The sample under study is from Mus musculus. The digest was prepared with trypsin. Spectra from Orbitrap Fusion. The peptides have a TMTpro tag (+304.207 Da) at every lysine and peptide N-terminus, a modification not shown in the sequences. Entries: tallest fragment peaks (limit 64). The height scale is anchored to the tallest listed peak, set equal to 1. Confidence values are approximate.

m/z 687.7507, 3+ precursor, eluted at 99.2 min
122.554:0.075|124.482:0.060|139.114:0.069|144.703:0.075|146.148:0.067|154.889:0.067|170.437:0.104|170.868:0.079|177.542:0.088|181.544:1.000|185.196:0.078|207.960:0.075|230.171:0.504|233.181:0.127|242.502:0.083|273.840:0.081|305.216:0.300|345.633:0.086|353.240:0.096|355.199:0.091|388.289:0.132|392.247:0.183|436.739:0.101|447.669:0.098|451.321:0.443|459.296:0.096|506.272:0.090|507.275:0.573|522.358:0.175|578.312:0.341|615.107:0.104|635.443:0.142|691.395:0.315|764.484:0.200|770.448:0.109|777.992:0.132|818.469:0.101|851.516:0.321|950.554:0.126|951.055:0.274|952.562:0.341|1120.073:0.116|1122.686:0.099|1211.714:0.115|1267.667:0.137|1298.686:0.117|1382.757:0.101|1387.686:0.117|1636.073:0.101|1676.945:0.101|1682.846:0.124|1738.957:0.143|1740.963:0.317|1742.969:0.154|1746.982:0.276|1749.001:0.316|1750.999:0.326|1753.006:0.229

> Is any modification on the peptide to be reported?
No, none.

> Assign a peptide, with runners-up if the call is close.
SDAISKSELAK
Estimated confidence: high
Not ruled out: none in contention

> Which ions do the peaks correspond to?
| m/z | ion |
|---|---|
| 305.216 | tag ion |
| 392.247 | b1+ |
| 451.321 | y1+ |
| 507.275 | b2+ |
| 522.358 | y2+ |
| 578.312 | b3+ |
| 635.443 | y3+ |
| 691.395 | b4+ |
| 764.484 | y4+ |
| 770.448 | b9++ |
| 777.992 | y9++ |
| 851.516 | y5+ |

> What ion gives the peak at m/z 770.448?
At m/z 770.448: b9++, corresponding to the first 9 residues (SDAISKSEL), charge 2+.

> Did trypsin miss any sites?
Uncut after K6; total 1.

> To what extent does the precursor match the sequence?
Calculation gives m/z 687.7506, hence an error of +0.2 ppm.